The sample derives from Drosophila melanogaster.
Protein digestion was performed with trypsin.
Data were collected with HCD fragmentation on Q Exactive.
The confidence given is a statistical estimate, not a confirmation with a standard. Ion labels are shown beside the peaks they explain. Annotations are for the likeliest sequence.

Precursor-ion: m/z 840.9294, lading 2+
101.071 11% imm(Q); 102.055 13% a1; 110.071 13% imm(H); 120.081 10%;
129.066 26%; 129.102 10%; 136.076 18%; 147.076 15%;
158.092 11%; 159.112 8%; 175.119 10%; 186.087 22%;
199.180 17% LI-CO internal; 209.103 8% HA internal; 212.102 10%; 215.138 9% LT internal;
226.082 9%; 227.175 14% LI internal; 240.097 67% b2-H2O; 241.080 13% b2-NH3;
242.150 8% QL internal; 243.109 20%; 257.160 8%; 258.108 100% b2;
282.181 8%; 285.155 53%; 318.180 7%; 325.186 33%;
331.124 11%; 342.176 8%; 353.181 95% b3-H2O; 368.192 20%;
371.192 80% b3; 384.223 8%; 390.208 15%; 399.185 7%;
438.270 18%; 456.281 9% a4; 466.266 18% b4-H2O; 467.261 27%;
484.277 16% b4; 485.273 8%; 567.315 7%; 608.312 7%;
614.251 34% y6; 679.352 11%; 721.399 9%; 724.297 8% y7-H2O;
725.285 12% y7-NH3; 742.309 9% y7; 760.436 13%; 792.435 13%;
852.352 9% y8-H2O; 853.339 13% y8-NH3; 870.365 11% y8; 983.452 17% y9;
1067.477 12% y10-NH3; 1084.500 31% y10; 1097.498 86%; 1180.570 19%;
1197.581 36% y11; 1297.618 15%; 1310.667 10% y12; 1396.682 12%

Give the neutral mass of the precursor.
Neutral mass: 1679.844 Da; formula: (m/z − 1.00728) × 2.

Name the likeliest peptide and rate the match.
EQLILTLQQHASNGE (confident)

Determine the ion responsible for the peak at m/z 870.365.
m/z 870.365 is y8: the last 8 residues (QQHASNGE), charge 1+.

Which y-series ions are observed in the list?
y6, y7, y8, y9, y10, y11 and y12.

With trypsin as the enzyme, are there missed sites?
No.

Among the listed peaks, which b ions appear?
b2, b3 and b4.